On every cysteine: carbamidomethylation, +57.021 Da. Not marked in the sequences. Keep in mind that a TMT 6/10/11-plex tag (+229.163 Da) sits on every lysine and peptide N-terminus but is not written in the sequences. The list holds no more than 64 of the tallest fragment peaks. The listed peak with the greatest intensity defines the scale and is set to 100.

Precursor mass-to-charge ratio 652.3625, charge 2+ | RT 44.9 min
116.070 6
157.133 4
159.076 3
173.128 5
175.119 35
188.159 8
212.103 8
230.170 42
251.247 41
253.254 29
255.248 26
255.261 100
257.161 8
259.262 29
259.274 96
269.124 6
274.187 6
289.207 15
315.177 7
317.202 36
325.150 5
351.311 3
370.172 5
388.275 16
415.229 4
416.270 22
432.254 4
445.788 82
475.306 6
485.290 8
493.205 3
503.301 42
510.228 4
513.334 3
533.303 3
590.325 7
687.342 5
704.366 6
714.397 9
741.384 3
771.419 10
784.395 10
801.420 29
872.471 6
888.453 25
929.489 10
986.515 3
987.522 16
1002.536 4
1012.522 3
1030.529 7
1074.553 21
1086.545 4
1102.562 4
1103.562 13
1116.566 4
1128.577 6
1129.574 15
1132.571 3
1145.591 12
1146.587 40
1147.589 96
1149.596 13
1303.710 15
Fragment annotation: y1 +R = 175.119 | y2 +V = 274.187 | y4 +GT = 432.254 | y5 +T = 533.303 | y6 +G = 590.325 | y7 +N = 704.366 | y8 +P = 801.420 | y9 +S = 888.453 | y10 +V = 987.522 | b1 +S = 317.202 | b2 +V = 416.270 | b3 +S = 503.301 | b5 +PN = 714.397 | b6 +G = 771.419 | b7 +T = 872.471 | b8 +G = 929.489 | b9 +T = 1030.529 | y2-NH3 = 257.161 | y4-NH3 = 415.229 | y7-NH3 = 687.342 | y8-NH3 = 784.395 | b3-H2O = 485.290 | b9-H2O = 1012.522 | a1 = 289.207 | a2 = 388.275 | a3 = 475.306 | a9 = 1002.536 | precursor = 1303.710 | internal-PNG = 269.124 | internal-PNGT = 370.172 | intact tag = 230.170
Rank 1: SVSPNGTGTVR
Chance of being right: 0.99
Precursor mass error: +0.8 ppm; Share of listed intensity explained: 37%; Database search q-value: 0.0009; Measured neutral mass: 1302.710 Da

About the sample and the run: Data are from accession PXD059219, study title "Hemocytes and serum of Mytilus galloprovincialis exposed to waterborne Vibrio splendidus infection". Source organism: Mytilus galloprovincialis. Conditions of this sample: run type: fraction series; material: hemocytes; tmt mix: 5 control and 5 Vibrio splendidus infected pools; fraction: high pH fraction 4. Peptides were generated by digestion with trypsin. Acquisition was done on LTQ Orbitrap Elite.